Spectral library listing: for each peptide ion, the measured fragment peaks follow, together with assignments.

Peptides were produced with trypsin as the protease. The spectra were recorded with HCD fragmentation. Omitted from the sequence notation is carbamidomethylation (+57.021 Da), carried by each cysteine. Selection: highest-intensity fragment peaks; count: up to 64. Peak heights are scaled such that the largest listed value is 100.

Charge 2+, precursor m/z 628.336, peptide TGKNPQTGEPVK
115.130 2
122.678 3
129.102 40 y1-H2O
130.086 3 y1-NH3
132.066 4
140.091 3
141.219 3
147.113 7 y1
148.493 3
148.502 4
148.505 6
148.509 9
148.512 6
148.521 4
159.076 3 b2
159.561 3
160.060 13
178.313 8
178.320 67
186.123 10 GK internal
204.992 3
208.108 4
210.371 3
219.634 3
248.112 6
285.769 3
287.171 14 b3
288.054 4
315.202 25
343.234 23 y3
381.149 4
383.203 6 b4-H2O
384.187 10 b4-NH3
401.214 40 b4
428.232 4 y8++
485.256 4 y9++
493.643 3
504.504 4
509.246 17
513.231 5 PQTGE internal
529.295 4 y5
549.300 15 y10++
570.248 4
577.811 7 y11++
619.328 4 p-H2O++
619.824 10 p-NH3++
630.345 7 y6
691.555 4
758.404 5 y7
855.456 100 y8
856.241 3
895.424 4 b9-H2O
902.716 4
913.434 11 b9
969.498 49 y9
1090.019 3
1110.556 4
1220.087 3
Match probability: 0.99

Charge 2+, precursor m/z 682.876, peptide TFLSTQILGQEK
120.081 7 imm. F
129.102 4 y1-H2O
136.076 4
147.113 4 y1
173.128 3 LS-CO internal
175.119 3
178.320 9
183.076 12
187.144 4
200.103 50
201.123 7 LS internal
221.128 100 a2
230.113 3 TQ internal
233.165 3 FL-CO internal
237.123 6
242.150 2 QI internal
244.166 4
249.123 67 b2
258.145 4 y2-H2O
261.159 3 FL internal
262.151 5
276.155 5 y2
313.187 6
330.166 3
341.218 7
361.219 4
362.207 9 b3
386.204 2 y3-H2O
387.187 3 y3-NH3
404.214 3 y3
430.230 6 LSTQ internal
449.240 3 b4
449.753 3 y8-H2O++
461.235 34 y4
508.288 4
543.314 4
574.319 29 y5
595.320 11
660.332 3 b6-H2O
687.403 23 y6
723.378 17
797.455 4 y7-H2O
798.437 7 y7-NH3
815.462 13 y7
836.462 22
864.409 7
888.915 3
916.509 30 y8
938.451 3
950.493 4
965.504 15
967.519 5
980.479 3
985.530 3 y9-H2O
986.520 5 y9-NH3
995.473 5
1003.541 79 y9
1034.523 3
1052.536 66
1098.608 5 y10-H2O
1099.597 6 y10-NH3
1116.625 61 y10
1147.607 2
1165.620 41
Match probability: 0.99

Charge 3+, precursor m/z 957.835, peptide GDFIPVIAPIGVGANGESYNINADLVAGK
169.133 14 PV-CO internal
178.316 56
178.322 23
197.128 29 PV internal
199.180 9
204.134 20 y2
227.175 9
233.164 11
268.165 13 PIG internal
275.171 44 y3
301.114 8 NGE internal
310.212 33 IPV internal
311.171 9
320.124 100 b3
353.254 9
367.234 13 PIGV internal
374.240 23 y4
381.249 26 PVIA internal
405.213 21 a4
419.348 22
433.208 15 b4
438.271 11
487.323 14 y5
504.246 8
533.427 8
591.386 9 PVIAPI internal
602.350 15 y6
629.329 21 b6
648.408 11
673.387 14 y7
700.365 12
742.413 18 b7
747.476 21
787.431 63 y8
813.450 13 b8
900.515 23 y9
903.527 15
916.472 13
1014.556 37 y10
1021.518 12 y21-NH3++
1024.025 11
1030.026 39 y21++
1052.111 16
1065.545 18 y22++
1074.526 9
1095.625 9
1096.129 22
1115.581 9
1165.115 10
1175.543 9
1177.621 19 y11
1181.183 10
1189.552 15
1220.648 21
1264.652 35 y12
1272.613 9
1288.622 17
1345.674 10
1450.714 19 y14
1488.736 12
1564.757 10 y15
1666.757 13
1692.814 24 y17
1806.048 12
Match probability: 0.99